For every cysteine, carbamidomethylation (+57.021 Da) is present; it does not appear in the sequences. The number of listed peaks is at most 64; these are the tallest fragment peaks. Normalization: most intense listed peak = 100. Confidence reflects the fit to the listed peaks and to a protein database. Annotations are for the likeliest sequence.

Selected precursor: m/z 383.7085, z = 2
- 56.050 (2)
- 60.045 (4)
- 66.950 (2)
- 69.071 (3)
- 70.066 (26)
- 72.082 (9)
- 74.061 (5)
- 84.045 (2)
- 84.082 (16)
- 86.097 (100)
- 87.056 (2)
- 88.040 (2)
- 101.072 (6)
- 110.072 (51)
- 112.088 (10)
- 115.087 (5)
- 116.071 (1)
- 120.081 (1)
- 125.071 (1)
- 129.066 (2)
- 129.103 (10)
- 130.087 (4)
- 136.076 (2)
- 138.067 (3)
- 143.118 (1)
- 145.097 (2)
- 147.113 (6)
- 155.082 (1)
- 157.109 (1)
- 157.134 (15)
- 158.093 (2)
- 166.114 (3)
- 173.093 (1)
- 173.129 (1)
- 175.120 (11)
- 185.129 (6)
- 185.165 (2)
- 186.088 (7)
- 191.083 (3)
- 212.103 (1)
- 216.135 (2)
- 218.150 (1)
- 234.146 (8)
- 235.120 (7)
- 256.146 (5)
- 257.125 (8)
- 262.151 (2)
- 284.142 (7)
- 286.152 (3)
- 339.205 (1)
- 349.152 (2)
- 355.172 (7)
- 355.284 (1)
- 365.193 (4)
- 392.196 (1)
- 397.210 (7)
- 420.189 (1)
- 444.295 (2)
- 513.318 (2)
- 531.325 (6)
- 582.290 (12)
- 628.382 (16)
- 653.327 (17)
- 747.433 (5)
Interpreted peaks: imm S at 60.045 | imm Q-NH3 at 84.045 | imm K-NH3 at 84.082 | imm L/I at 86.097 | imm Q at 101.072 | y1-H2O at 129.103 | y1-NH3 at 130.087 | imm Y at 136.076 | y1 at 147.113 | a2 at 157.134 | b2 at 185.129 | y2-H2O at 216.135 | y2 at 234.146 | AGQ internal at 257.125 | GQY internal at 349.152 | y3 at 397.210 | AGQY internal at 420.189 | y5 at 582.290 | y6 at 653.327
Putative peptide: IAGQYSK, probability 0.98
Modifications: none | Molecular formula: C34H55N9O11 | Monoisotopic mass: 765.4021 Da | Precursor error: +0.4 ppm | Matched intensity: 50% | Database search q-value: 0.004 | Protein: Phospho-2-dehydro-3-deoxyheptonate aldolase (aroH2, A0ABY3Z8L0) | Precursor neutral mass: 765.402 Da

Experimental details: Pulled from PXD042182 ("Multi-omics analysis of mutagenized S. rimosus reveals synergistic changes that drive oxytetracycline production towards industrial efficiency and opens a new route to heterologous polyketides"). The sample derives from Streptomyces rimosus subsp. rimosus. Recorded for this sample: material: cells. Proteolysis: trypsin. Measurements were performed with Q Exactive HF as the instrument. Note that fragments of known charge are reported as if singly charged.